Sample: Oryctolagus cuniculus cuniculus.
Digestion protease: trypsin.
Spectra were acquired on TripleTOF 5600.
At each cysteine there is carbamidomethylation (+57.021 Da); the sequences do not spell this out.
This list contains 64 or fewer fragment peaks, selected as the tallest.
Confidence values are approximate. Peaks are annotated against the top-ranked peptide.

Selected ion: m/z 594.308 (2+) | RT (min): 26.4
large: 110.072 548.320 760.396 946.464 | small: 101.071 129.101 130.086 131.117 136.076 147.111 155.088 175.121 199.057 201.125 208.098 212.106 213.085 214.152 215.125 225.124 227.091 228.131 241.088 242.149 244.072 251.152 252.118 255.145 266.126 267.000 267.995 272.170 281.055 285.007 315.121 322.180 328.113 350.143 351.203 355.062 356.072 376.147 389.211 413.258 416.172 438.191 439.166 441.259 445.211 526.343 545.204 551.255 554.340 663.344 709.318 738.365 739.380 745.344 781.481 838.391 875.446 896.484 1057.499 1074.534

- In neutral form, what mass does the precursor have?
  1186.601 Da. Working: subtract the proton mass 1.00728 from the m/z, then multiply by 2.

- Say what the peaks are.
  y1 +R (175.121) | y2 +P (272.170) | y4 +YL (548.320) | y5 +D (663.344) | y6 +P (760.396) | y8 +AD (946.464) | y9 +Q (1074.534) | b2 +IQ (242.149) | y2-17 (255.145) | y9-17 (1057.499) | b2-17 (225.124) | a2 (214.152) | DPD internal (328.113) | PDY internal (376.147) | imm. Q (101.071) | imm. Y (136.076)

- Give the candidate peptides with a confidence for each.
    IQADPDYLPR	firm

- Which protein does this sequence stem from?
  dual-specificity kinase (TESK2, G1ST43), residues 253 to 262.

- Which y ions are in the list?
  y1, y2, y4, y5, y6, y8 and y9.

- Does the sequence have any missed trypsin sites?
  Zero.